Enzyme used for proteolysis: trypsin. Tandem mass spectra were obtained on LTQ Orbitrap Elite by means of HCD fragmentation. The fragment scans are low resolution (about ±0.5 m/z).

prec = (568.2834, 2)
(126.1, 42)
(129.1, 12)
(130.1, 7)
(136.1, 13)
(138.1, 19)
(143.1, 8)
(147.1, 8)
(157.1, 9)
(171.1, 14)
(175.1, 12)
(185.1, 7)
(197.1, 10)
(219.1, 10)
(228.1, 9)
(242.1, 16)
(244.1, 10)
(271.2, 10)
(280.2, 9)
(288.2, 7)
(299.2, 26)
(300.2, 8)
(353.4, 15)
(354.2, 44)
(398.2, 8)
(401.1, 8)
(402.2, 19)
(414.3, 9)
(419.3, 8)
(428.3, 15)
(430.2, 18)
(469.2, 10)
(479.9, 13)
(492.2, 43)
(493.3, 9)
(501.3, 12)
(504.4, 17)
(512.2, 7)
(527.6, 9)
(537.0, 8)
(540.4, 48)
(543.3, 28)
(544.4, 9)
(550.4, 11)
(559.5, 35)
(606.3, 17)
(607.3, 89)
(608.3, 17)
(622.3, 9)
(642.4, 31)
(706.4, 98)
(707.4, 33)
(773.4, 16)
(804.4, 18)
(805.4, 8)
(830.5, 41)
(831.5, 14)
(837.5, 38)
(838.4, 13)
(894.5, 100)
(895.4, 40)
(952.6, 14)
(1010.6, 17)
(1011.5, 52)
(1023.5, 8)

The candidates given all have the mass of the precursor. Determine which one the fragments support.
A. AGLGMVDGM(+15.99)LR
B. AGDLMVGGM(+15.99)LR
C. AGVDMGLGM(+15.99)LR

A, peptide AGLGMVDGM(+15.99)LR. Count of matched b and y ions: 14 for A, 6 for B and 6 for C.

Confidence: 99%
Ion assignments: 129.1 (b2); 157.1 (y1-18); 175.1 (y1); 242.1 (b3); 271.2 (a4 or y2-17); 288.2 (y2); 299.2 (b4); 402.2 (a5); 419.3 (y7^2); 430.2 (b5); 492.2 (y4); 493.3 (y4 isotope); 501.3 (a6); 504.4 (y9^2); 559.5 (p-18^2); 607.3 (y5); 608.3 (y5 isotope); 706.4 (y6); 707.4 (y6 isotope); 837.5 (y7); 838.4 (y7 isotope); 894.5 (y8); 895.4 (y8 isotope)